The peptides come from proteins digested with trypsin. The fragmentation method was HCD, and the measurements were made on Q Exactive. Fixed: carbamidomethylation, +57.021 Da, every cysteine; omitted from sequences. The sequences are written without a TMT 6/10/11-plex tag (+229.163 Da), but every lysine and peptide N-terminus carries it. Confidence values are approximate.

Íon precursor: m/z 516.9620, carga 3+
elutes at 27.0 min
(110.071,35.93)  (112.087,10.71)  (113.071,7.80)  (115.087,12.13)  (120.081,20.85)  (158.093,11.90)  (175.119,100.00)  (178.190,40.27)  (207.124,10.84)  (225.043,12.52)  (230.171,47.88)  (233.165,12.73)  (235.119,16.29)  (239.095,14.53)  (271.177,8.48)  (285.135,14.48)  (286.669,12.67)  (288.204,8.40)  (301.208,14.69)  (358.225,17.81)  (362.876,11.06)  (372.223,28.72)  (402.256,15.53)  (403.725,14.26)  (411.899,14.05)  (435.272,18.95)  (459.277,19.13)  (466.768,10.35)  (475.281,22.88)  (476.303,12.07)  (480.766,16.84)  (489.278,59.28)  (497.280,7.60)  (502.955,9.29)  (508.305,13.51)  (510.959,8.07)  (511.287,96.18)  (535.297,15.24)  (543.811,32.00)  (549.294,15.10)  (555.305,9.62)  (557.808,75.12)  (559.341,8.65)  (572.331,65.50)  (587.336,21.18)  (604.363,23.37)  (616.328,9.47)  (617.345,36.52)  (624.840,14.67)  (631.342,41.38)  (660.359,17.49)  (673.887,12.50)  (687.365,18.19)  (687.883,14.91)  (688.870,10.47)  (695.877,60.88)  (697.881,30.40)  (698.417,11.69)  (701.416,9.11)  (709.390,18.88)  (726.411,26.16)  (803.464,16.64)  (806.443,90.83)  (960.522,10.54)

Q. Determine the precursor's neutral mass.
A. Neutral mass: 1547.864 Da; formula: (m/z − 1.00728) × 3.

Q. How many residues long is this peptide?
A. Number of residues: 11.

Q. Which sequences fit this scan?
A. ATGQRPHHFLR (prob. 0.99)

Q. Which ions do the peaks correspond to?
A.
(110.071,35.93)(imm H)  (112.087,10.71)(imm R-NH3)  (113.071,7.80)(?)  (115.087,12.13)(?)  (120.081,20.85)(imm F)  (158.093,11.90)(y1-NH3)  (175.119,100.00)(y1)  (178.190,40.27)(?)  (207.124,10.84)(int. PH-CO)  (225.043,12.52)(?)  (230.171,47.88)(cleaved tag)  (233.165,12.73)(?)  (235.119,16.29)(int. PH)  (239.095,14.53)(?)  (271.177,8.48)(y2-NH3)  (285.135,14.48)(int. HF)  (286.669,12.67)(y4 2+)  (288.204,8.40)(y2)  (301.208,14.69)(b1)  (358.225,17.81)(?)  (362.876,11.06)(?)  (372.223,28.72)(b5 2+)  (402.256,15.53)(b2)  (403.725,14.26)(y6 2+)  (411.899,14.05)(?)  (435.272,18.95)(y3)  (459.277,19.13)(b3)  (466.768,10.35)(?)  (475.281,22.88)(?)  (476.303,12.07)(?)  (480.766,16.84)(b7-NH3 2+)  (489.278,59.28)(b7 2+)  (497.280,7.60)(?)  (502.955,9.29)(?)  (508.305,13.51)(?)  (510.959,8.07)(precursor-H2O 3+)  (511.287,96.18)(precursor-NH3 3+)  (535.297,15.24)(?)  (543.811,32.00)(?)  (549.294,15.10)(b8-NH3 2+)  (555.305,9.62)(y4-NH3)  (557.808,75.12)(b8 2+)  (559.341,8.65)(a4)  (572.331,65.50)(y4)  (587.336,21.18)(b4)  (604.363,23.37)(?)  (616.328,9.47)(y10-NH3 2+)  (617.345,36.52)(?)  (624.840,14.67)(y10 2+)  (631.342,41.38)(b9 2+)  (660.359,17.49)(?)  (673.887,12.50)(?)  (687.365,18.19)(?)  (687.883,14.91)(b10 2+)  (688.870,10.47)(?)  (695.877,60.88)(?)  (697.881,30.40)(?)  (698.417,11.69)(?)  (701.416,9.11)(?)  (709.390,18.88)(y5)  (726.411,26.16)(b5-NH3)  (803.464,16.64)(?)  (806.443,90.83)(y6)  (960.522,10.54)(b7-NH3)

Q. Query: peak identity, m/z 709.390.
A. m/z 709.390 is labelled y5, which refers to the last 5 residues (HHFLR), charge 1+.

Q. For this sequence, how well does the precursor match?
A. The m/z calculates to 516.9618, so the error is +0.4 ppm.

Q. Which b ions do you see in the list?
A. b1, b2, b3, b4, b5, b7, b8, b9 and b10.

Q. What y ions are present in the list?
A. y1, y2, y3, y4, y5, y6 and y10.